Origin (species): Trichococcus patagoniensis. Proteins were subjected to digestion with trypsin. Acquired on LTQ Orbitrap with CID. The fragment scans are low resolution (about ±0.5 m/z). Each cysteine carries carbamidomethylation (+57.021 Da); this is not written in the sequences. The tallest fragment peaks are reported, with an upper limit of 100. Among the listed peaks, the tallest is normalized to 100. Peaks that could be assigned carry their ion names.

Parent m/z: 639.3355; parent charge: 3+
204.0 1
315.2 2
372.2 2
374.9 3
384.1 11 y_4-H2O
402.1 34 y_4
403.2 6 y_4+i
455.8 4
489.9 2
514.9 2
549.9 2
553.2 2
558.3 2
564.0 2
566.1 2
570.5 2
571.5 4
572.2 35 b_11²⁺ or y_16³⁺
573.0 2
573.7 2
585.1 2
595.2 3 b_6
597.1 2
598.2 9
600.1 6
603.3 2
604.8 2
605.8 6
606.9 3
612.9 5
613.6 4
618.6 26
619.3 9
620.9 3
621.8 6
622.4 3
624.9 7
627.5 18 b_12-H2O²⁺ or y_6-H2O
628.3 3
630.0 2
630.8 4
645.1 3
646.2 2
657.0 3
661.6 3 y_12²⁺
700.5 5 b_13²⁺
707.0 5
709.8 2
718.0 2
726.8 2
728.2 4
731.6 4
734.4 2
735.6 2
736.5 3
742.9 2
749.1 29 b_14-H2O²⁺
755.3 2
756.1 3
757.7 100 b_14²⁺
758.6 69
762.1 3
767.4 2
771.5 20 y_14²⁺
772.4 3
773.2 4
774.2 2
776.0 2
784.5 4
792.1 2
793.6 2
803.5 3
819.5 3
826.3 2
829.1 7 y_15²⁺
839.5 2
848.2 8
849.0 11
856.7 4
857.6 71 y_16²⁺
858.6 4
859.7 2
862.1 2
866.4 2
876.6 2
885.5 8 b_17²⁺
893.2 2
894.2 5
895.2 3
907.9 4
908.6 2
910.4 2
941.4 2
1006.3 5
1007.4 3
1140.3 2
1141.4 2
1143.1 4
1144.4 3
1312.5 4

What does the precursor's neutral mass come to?
(m/z − 1.00728) × 3 = 1914.985 Da.

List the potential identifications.
TTGDGYKGLLHKQDPTGK
Match probability: 0.99

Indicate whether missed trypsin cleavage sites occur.
Missed cleavage count: 2; located after K7 and K12.